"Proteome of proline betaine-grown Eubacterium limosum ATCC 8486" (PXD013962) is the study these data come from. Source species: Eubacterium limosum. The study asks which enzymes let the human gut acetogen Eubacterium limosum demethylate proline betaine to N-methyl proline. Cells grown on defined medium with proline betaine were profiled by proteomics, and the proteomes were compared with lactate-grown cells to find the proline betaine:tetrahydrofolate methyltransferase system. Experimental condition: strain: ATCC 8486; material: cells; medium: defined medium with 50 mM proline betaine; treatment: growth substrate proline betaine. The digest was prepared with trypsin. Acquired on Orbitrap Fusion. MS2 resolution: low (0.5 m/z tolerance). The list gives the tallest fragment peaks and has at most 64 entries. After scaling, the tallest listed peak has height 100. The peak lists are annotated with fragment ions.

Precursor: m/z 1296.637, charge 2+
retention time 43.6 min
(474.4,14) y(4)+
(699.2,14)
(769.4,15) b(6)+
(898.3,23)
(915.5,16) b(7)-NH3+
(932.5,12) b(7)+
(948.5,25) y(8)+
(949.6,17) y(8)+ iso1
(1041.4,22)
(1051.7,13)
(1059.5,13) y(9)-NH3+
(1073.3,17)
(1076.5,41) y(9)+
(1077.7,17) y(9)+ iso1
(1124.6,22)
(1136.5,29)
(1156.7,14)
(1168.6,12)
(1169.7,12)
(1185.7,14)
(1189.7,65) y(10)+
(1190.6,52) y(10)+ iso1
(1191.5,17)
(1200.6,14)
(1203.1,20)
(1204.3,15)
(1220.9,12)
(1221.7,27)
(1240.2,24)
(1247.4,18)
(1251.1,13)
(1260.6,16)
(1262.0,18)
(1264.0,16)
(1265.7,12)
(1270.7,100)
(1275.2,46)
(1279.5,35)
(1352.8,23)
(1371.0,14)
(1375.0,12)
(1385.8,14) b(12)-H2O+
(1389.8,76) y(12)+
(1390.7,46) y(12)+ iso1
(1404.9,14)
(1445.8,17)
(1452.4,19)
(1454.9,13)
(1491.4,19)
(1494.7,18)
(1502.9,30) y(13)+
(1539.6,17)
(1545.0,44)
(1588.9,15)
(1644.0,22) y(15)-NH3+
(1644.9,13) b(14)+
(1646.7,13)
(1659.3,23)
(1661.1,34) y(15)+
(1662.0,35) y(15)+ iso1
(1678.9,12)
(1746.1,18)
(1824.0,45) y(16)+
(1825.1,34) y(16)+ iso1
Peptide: YYDNNVYGTISLLQTMLENNVK (0.90)
Modified residues: none
Chemical formula: C115H178N28O38S
Calculated monoisotopic mass: 2591.2578 Da
Explained intensity: 42%
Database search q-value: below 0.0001
Species: Eubacterium limosum
Observed mass: 2591.259 Da